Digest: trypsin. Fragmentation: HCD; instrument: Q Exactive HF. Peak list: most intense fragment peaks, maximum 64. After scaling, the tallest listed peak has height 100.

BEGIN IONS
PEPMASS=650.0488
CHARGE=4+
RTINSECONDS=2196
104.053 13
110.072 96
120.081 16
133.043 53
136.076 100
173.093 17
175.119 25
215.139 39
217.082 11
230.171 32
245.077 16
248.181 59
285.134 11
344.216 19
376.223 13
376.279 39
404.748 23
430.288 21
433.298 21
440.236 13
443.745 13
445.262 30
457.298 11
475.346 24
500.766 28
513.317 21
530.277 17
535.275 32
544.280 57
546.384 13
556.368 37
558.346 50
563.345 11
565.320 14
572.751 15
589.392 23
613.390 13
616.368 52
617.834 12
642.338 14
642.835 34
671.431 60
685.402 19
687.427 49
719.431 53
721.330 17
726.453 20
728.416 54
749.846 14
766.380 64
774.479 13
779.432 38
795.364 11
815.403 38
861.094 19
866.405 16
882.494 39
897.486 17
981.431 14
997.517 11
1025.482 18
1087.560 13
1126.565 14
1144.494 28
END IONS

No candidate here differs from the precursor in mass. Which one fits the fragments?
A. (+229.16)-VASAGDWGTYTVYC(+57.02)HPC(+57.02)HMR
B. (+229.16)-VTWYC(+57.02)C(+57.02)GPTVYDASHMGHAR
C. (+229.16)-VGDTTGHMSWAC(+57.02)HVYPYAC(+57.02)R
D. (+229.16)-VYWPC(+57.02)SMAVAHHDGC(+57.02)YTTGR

The answer is B, (+229.16)-VTWYC(+57.02)C(+57.02)GPTVYDASHMGHAR. b and y ions matched in the spectrum: 2 for A, 12 for B, 1 for C and 2 for D.

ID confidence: confident, 99%
Fragment ions:
imm. M	104.05
imm. H	110.07
imm. C(cam)	133.04
imm. Y	136.08
y1	175.12
whole tag	230.17
b2	430.29
y4	440.24
y10++	572.75
b3	616.37
y13++	721.33
y14++	749.85
b4	779.43
y7	795.36
y8	866.41
y9	981.43
y10	1144.49